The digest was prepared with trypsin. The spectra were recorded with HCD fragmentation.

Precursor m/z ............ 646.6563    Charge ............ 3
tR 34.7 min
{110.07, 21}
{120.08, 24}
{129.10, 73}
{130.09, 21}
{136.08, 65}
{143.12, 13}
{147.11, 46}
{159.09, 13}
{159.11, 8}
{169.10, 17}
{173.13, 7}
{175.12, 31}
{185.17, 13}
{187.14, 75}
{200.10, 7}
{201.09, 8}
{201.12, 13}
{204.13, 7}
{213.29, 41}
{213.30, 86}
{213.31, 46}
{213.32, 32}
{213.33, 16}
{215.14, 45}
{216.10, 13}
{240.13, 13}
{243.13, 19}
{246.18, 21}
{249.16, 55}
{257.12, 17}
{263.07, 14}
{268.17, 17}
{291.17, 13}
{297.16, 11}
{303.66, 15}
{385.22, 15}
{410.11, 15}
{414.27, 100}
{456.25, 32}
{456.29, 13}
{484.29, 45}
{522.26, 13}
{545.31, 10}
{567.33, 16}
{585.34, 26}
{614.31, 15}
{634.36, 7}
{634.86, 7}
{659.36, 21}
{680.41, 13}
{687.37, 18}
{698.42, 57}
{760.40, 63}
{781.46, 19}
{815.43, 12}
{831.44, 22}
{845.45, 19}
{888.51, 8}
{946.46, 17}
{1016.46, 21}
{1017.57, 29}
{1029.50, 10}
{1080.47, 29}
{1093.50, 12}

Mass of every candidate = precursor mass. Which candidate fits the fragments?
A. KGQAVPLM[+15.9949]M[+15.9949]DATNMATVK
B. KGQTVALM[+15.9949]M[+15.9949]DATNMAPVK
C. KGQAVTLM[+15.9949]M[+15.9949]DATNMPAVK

Choice C (KGQAVTLM[+15.9949]M[+15.9949]DATNMPAVK). In terms of matched b and y ions, the counts are 4 for A, 12 for B and 15 for C.

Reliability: very high
Assignments: 129.10 = y1-H2O; 130.09 = y1-NH3; 147.11 = y1; 159.11 = y3(2+); 169.10 = b2-NH3; 246.18 = y2; 257.12 = int(GQA); 268.17 = int(PAV); 297.16 = b3-NH3; 385.22 = b4; 410.11 = int(M[+15.9949]M[+15.9949]D); 414.27 = y4; 456.29 = a5; 484.29 = b5; 545.31 = y5; 567.33 = b6-H2O; 585.34 = b6; 659.36 = y6; 680.41 = b7-H2O; 698.42 = b7; 760.40 = y7; 781.46 = b8-CH4SO; 831.44 = y8; 845.45 = b8; 946.46 = y9; 1093.50 = y10